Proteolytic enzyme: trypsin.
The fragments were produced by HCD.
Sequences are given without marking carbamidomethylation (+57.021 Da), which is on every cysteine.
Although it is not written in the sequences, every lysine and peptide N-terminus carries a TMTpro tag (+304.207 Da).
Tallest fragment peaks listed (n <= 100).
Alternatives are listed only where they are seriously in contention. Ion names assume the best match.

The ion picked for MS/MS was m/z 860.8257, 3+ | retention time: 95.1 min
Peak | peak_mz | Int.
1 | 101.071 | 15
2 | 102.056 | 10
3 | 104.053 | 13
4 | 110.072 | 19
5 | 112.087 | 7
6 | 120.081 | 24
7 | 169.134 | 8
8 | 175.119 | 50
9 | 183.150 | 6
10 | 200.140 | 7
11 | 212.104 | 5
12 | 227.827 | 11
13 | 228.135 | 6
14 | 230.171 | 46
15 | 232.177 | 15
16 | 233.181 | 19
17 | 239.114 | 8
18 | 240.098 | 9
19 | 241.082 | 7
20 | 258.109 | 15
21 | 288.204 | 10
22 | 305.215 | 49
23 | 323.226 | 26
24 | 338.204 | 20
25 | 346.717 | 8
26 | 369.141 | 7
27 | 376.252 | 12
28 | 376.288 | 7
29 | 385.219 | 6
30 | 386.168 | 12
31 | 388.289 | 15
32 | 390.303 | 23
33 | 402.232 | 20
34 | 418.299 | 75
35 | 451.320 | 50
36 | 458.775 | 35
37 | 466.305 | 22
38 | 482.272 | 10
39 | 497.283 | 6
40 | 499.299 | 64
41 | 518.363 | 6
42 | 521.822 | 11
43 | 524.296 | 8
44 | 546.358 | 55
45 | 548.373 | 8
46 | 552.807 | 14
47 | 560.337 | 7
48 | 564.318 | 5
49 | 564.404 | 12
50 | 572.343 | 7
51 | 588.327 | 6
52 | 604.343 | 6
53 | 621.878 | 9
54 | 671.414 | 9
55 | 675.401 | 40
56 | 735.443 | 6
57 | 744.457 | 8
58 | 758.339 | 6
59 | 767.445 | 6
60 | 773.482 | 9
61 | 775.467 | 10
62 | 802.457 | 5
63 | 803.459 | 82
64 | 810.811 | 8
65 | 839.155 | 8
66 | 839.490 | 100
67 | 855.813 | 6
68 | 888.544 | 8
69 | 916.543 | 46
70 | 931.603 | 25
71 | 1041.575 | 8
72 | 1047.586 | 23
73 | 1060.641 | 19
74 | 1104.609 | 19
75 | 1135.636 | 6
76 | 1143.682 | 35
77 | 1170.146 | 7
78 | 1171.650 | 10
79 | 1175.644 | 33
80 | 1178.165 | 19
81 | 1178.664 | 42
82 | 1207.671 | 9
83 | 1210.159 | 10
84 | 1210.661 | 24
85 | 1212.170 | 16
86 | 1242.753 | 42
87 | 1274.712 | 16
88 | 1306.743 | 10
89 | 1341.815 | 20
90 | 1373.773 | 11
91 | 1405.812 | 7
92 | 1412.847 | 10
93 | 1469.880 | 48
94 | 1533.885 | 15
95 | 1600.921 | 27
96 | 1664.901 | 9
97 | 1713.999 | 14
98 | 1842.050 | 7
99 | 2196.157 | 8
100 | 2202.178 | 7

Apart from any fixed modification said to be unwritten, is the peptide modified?
The answer is yes: oxidation on M11.

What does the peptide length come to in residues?
It contains 17 residues.

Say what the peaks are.
| m/z | ion |
|---|---|
| 101.071 | imm. Q |
| 102.056 | imm. E |
| 104.053 | imm. M |
| 112.087 | imm. R-17 |
| 175.119 | y(1) |
| 228.135 | GAV internal |
| 288.204 | y(2) |
| 305.215 | intact tag |
| 385.219 | y(3)-17 |
| 386.168 | QEQ internal |
| 390.303 | a(1) |
| 418.299 | b(1) |
| 466.305 | y(5)^2 |
| 482.272 | y(4)-17 |
| 499.299 | y(4) |
| 518.363 | a(2) |
| 521.822 | y(6)-18^2 |
| 546.358 | b(2) |
| 572.343 | y(7)-64^2 |
| 604.343 | y(7)^2 |
| 675.401 | b(3) |
| 735.443 | y(11)-64^2 |
| 767.445 | y(11)^2 |
| 775.467 | a(4) |
| 803.459 | b(4) |
| 839.490 | precursor-64^3 |
| 888.544 | a(5) |
| 916.543 | b(5) |
| 931.603 | y(5) |
| 1041.575 | b(13)^2 |
| 1047.586 | b(6) |
| 1060.641 | y(6) |
| 1104.609 | b(7) |
| 1143.682 | y(7)-64 |
| 1175.644 | b(8) |
| 1207.671 | y(7) |
| 1242.753 | y(8)-64 |
| 1274.712 | b(9) |
| 1306.743 | y(8) |
| 1341.815 | y(9)-64 |
| 1373.773 | b(10) |
| 1405.812 | y(9) |
| 1469.880 | y(11)-64 |
| 1533.885 | y(11) |
| 1600.921 | y(12)-64 |
| 1713.999 | y(13)-64 |
| 1842.050 | y(14)-64 |

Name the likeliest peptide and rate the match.
LQEQLMGAVVM[Oxidation]EKPNIR 99%

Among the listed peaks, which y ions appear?
y1, y2, y4, y5, y6, y7, y8, y9 and y11.

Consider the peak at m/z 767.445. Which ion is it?
At m/z 767.445: y(11)^2, corresponding to the last 11 residues (GAVVMEKPNIR), charge 2+.